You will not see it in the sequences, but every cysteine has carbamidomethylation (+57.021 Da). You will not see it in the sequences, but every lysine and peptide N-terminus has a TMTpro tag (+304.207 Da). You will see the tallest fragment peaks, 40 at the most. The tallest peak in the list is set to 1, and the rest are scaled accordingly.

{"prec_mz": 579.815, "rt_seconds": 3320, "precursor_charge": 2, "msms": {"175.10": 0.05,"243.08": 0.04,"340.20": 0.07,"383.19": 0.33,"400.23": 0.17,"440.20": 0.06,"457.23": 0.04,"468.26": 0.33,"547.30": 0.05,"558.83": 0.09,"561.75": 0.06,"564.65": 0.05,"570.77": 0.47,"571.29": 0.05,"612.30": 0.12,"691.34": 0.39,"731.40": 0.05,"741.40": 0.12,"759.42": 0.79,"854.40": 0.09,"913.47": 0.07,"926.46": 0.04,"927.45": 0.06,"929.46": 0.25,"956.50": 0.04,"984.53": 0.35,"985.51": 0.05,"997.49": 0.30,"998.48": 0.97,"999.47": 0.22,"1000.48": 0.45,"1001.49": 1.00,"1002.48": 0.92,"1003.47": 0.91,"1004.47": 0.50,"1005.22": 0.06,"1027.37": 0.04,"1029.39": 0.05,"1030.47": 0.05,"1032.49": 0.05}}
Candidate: YGSFPGAR
Probability correct: 99%
Modifications: only the fixed ones | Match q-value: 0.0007 | From protein: Delta-aminolevulinic acid dehydratase (KY5_4543, A0A291QCY3) | Protein positions: 4-11 | Species: Streptomyces formicae | Observed mass: 1157.615 Da | Residues the ladder does not order: G2-S3, P5-G6
Ions assigned: {"y1+": 175.10, "y4-NH3+": 383.19, "y4+": 400.23, "a1+": 440.20, "b1+": 468.26, "y5+": 547.30, "parent-H2O++": 570.77, "b3+": 612.30, "y7+": 691.34, "a4+": 731.40, "b4-H2O+": 741.40, "b4+": 759.42, "b6+": 913.47, "a7+": 956.50, "b7+": 984.53, "b7+ 13C": 985.51}

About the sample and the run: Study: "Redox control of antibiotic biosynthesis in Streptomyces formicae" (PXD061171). The biological source of the sample is Streptomyces formicae. The proteins had been digested by trypsin. Run on Orbitrap Eclipse, fragmented with CID. The fragment scans are low resolution (about ±0.5 m/z).